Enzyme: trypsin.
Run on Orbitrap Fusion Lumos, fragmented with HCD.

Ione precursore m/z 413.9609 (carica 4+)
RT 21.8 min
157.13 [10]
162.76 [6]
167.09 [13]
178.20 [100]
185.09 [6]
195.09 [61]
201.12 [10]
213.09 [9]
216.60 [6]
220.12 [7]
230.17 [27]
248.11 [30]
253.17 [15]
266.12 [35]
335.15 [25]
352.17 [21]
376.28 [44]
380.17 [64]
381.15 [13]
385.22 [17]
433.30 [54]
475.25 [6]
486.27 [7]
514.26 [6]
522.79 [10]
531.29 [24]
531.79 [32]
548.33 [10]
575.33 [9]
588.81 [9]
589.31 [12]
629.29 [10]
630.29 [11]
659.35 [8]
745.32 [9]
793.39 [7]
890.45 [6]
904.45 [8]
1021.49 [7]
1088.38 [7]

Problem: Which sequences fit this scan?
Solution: {"HGANPDLRDEDGK(tmt)": "very strong"}

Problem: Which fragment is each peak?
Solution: 167.09 a2 | 185.09 internal PD-CO | 195.09 b2 | 213.09 internal PD | 230.17 cleaved tag | 248.11 b3-H2O | 266.12 b3 | 352.17 a4 | 376.28 y1 | 380.17 b4 | 385.22 internal DLR | 433.30 y2 | 514.26 internal LRDE | 531.29 y7++ | 531.79 y7++ isotope | 548.33 y3 | 588.81 y8++ | 589.31 y8++ isotope | 659.35 y4-H2O

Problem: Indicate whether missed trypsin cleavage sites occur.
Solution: 1; cleavage was missed after R8.

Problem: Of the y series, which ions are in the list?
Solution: y1, y2, y3, y7 and y8.